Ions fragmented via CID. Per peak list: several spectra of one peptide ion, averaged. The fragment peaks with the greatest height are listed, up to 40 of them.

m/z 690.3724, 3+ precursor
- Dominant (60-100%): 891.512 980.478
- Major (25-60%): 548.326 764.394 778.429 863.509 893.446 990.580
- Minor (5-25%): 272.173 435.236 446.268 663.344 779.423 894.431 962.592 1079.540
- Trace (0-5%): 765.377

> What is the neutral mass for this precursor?
Applying (m/z − 1.00728) × 3 yields 2068.095 Da.

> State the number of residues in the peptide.
Peptide length = 19 residues.

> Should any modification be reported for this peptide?
No, none to report.

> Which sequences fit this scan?
GAERLPPGIVVSETDLYPR
Confidence in the match: 99%
Next best: none in contention

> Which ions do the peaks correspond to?
272.173 [y2+], 435.236 [y3+], 446.268 [b9++], 548.326 [y4+], 663.344 [y5+], 764.394 [y6+], 778.429 [b8+], 779.423 [b8+ isotope], 863.509 [a9+], 891.512 [b9+], 893.446 [y7+], 962.592 [a10+], 980.478 [y8+], 990.580 [b10+], 1079.540 [y9+]